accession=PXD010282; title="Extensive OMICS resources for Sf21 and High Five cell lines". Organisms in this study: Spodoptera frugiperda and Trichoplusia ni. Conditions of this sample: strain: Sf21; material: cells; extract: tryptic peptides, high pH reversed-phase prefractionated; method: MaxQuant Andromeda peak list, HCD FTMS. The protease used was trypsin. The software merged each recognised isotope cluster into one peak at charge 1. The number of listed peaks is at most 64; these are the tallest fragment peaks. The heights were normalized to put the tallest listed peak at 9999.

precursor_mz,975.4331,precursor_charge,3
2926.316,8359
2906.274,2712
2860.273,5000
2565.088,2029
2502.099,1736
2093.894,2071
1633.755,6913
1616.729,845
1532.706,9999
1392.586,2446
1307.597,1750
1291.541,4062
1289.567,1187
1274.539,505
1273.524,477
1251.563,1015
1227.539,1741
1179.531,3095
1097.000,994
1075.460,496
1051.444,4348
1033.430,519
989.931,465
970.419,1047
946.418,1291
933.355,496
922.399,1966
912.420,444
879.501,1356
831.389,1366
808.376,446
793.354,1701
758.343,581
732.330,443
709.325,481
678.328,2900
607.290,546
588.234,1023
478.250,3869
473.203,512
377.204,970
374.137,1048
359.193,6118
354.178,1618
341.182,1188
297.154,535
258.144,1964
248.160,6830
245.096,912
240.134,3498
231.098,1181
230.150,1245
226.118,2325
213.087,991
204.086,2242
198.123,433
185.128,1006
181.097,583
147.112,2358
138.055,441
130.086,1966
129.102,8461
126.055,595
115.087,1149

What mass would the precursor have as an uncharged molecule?
2923.277 Da, from (m/z − 1.00728) × 3.

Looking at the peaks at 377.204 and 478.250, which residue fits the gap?
Peak-to-peak difference 101.046; matches threonine (T), residue mass 101.048.

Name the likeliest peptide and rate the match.
KETPM(ox)EVDETDTPQQKEEDAETETK 0.99

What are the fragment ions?
147.112: y1+, 248.160: y2+, 377.204: y3+, 478.250: y4+, 607.290: y5+, 678.328: y6+, 793.354: y7+, 922.399: y8+, 1051.444: y9+, 1179.531: y10+, 1307.597: y11+, 1532.706: y13+, 1633.755: y14+, 989.931: y17++, 2093.894: y18+, 1097.000: y19++, 258.144: b2+, 359.193: b3+, 732.330: b6+, 831.389: b7+, 946.418: b8+, 1075.460: b9+, 1291.541: b11+, 1392.586: b12+, 1274.539: b22++, 129.102: y1-H2O+, 130.086: y1-NH3+, 1033.430: y9-H2O+, 1289.567: y11-H2O+, 709.325: y12-H2O++, 758.343: y13-NH3++, 1616.729: y14-NH3+, 808.376: y14-H2O++, 2502.099: y22-CH4SO+, 240.134: b2-H2O+, 341.182: b3-H2O+, 1227.539: b11-CH4SO+, 1273.524: b11-H2O+, 230.150: a2+, 198.123: int. PQ-CO, 213.087: int. ET-H2O, 226.118: int. PQ, 231.098: int. ET, 245.096: int. PM(ox), 354.178: int. PQQ, 374.137: int. PM(ox)E, 473.203: int. PM(ox)EV, 588.234: int. PM(ox)EVD

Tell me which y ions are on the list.
y1, y2, y3, y4, y5, y6, y7, y8, y9, y10, y11, y13, y14, y17, y18 and y19.